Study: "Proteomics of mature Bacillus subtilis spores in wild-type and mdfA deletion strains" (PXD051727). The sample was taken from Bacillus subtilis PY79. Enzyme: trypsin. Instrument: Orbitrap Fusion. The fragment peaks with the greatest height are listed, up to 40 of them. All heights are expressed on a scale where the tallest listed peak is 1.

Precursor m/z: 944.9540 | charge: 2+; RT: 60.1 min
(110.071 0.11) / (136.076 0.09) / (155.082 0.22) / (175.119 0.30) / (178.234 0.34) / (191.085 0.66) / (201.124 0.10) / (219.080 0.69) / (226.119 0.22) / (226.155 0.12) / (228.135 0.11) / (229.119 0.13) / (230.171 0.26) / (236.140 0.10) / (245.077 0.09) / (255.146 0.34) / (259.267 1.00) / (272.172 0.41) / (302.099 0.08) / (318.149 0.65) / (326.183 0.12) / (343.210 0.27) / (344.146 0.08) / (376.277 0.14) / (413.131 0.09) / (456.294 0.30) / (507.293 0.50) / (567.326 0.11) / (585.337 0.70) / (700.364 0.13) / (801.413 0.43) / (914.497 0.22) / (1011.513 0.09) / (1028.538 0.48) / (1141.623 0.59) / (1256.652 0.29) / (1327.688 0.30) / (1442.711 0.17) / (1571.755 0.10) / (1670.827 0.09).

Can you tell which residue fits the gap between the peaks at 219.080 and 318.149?
Here the gap is 99.069, a match for valine (V) with its residue mass of 99.068.

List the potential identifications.
M[+15.9949]AVEDADLNITDEIAPR (prob. 0.99)

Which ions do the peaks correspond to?
b2-CH4SO 155.08, y1 175.12, a2 191.09, int VE-CO 201.12, b2 219.08, int LN 228.14, int VE 229.12, int ED 245.08, y2-NH3 255.15, y2 272.17, int DAD 302.10, b3 318.15, y3-NH3 326.18, y3 343.21, int VED 344.15, y4 456.29, y5-H2O 567.33, y5 585.34, y6 700.36, y7 801.41, y8 914.50, y9-NH3 1011.51, y9 1028.54, y10 1141.62, y11 1256.65, y12 1327.69, y13 1442.71, y14 1571.76, y15 1670.83

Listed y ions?
y1, y2, y3, y4, y5, y6, y7, y8, y9, y10, y11, y12, y13, y14 and y15.